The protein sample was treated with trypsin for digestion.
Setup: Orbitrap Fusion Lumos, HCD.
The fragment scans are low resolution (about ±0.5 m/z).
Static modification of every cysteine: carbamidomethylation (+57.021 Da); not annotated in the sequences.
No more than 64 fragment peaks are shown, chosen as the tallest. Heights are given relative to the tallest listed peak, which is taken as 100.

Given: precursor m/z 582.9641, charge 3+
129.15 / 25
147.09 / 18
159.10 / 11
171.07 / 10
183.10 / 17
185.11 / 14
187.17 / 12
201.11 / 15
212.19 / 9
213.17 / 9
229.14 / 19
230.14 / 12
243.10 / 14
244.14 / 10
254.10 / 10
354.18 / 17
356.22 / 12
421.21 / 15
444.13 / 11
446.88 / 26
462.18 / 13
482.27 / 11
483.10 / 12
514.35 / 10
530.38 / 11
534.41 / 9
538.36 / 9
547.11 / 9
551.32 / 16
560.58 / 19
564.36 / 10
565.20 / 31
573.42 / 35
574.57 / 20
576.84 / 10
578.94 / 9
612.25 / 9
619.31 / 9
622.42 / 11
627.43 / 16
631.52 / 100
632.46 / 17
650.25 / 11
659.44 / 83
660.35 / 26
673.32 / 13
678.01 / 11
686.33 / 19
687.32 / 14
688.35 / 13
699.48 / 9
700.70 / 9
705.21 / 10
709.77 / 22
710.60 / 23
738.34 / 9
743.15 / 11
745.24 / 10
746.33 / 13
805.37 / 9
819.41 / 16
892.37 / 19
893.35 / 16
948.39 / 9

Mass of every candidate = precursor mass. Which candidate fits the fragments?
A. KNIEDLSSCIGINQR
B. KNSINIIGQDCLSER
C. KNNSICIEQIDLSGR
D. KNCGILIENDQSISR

The answer is D. How many b and y ions match? 7 for A, 5 for B, 4 for C and 12 for D.

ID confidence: firm, 99%
Annotation:
| m/z | ion |
|---|---|
| 573.42 | b5 |
| 686.33 | b6 |
| 819.41 | y7 |
| 243.10 | b2 |
| 462.18 | y4 |
| 705.21 | y6 |
| 948.39 | y8 |